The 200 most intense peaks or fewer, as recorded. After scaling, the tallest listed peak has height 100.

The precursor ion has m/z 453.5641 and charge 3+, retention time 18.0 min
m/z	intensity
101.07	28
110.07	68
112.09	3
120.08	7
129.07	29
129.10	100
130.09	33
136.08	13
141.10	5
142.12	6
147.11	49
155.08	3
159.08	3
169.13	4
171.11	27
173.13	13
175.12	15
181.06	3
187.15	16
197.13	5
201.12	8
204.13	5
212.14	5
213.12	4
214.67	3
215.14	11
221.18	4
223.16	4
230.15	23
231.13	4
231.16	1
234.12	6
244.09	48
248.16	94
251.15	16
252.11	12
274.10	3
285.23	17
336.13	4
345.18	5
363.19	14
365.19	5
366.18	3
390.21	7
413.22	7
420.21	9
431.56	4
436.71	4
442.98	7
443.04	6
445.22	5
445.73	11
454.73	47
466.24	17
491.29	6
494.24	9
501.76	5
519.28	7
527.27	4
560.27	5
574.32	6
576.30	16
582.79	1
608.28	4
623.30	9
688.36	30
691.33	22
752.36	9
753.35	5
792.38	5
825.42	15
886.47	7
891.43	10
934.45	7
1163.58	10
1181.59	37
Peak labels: imm H = 110.07; y1-H2O+ = 129.10; y1-NH3+ = 130.09; y1+ = 147.11; b2+ = 171.11; y2-H2O+ = 230.15; y2-NH3+ = 231.13; y2-H2O+ iso1 = 231.16; internal GAD = 244.09; y2+ = 248.16; y3-H2O+ = 345.18; y3+ = 363.19; y7-CH4SO++ = 413.22; y7++ = 445.22; y4+ = 491.29; y8++ = 501.76; y5-CH4SO+ = 574.32; y11++ = 623.30; y6-CH4SO+ = 688.36; y6+ = 752.36; y7-CH4SO+ = 825.42; y11-CH4SO+ = 1181.59
Candidate sequences:
* LGADLHNM[Oxidation]KDTK (prob. 99%)
Monoisotopic mass: 1357.6660 Da; Precursor error: +3.3 ppm; Matched intensity: 55%; Bond coverage: 9 of 11; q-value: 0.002; Protein match: Flavodoxin (HMPREF9195_00100, A0AA87TG06)

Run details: Conditions of this sample: organism: Treponema sp. T19; material: cell pellet. Proteolysis was carried out with trypsin. Mass spectrometer: Q Exactive.